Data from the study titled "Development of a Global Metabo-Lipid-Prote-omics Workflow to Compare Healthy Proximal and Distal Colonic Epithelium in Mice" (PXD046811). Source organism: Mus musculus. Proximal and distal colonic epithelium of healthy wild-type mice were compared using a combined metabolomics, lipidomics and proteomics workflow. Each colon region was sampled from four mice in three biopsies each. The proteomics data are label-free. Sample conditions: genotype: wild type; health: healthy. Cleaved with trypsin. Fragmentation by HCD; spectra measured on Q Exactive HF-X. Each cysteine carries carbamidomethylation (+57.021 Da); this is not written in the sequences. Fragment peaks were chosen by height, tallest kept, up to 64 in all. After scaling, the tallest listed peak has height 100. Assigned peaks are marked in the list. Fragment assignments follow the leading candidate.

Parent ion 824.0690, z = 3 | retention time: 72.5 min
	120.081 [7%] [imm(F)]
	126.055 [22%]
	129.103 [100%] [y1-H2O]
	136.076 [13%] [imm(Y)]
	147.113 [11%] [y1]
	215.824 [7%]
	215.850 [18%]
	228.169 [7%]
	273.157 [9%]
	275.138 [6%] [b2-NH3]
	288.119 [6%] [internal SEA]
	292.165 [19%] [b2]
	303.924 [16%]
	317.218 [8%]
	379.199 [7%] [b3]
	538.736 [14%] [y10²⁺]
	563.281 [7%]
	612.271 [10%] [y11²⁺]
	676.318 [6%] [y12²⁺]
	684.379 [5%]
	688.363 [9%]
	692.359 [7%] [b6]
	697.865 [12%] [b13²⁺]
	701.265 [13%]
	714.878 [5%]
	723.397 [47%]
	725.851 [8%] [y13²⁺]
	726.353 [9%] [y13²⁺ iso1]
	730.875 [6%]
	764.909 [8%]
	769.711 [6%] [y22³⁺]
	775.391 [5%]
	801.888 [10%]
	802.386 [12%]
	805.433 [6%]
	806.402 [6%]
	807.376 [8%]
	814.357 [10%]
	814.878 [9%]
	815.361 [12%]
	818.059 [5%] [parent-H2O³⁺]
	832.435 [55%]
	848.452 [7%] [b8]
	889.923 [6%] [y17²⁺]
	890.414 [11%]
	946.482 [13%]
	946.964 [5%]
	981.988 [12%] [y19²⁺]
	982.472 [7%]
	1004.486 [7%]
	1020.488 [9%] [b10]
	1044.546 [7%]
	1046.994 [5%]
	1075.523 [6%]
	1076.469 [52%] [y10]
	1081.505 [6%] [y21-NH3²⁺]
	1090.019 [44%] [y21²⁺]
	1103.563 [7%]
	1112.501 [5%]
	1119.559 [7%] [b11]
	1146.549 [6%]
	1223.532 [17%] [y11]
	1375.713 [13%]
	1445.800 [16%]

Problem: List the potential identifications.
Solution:
  YKSEALGVGDVKFPSEMNAQGDK - 99%